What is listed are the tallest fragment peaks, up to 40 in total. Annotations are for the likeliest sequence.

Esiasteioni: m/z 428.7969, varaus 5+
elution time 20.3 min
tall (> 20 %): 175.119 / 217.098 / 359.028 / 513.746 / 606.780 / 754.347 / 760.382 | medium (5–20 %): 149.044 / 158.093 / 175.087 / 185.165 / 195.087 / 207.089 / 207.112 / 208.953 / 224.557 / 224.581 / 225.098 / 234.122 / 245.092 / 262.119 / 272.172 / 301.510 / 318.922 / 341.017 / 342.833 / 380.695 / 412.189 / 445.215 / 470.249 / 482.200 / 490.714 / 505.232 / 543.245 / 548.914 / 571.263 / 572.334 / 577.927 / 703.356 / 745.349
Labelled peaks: 175.119: y1 | 760.382: y5 | 380.695: y5^2 | 445.215: y6^2 | 513.746: y7^2 | 342.833: y7^3 | 571.263: y8^2 | 606.780: y9^2 | 754.347: y12^2 | 548.914: y13^3 | 577.927: y14^3 | 262.119: b2 | 158.093: y1-17 | 505.232: y7-17^2 | 745.349: y12-18^2 | 245.092: b2-17 | 234.122: a2 | 195.087: int. HG | 207.089: int. SH-18 | 225.098: int. SH
Proposed peptide: FNFSHGTHADHEERYHR
Confidence: 99%
Modifications: none | Elemental formula: C93H126N32O28 | Calculated mass: 2138.9419 Da | Precursor mass error: +2.9 ppm | Intensity explained: 57% | Backbone bonds with an ion: 10 of 16 | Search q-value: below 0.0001 | Protein match: Pyruvate kinase (pyk, A0ABY6IF33) | Protein positions: 33-49 | Taxon: Streptomyces peucetius

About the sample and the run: The sample was sourced from Streptomyces peucetius subsp. caesius. Enzyme: trypsin. The measurements used Q Exactive HF as the mass spectrometer and HCD for fragmentation.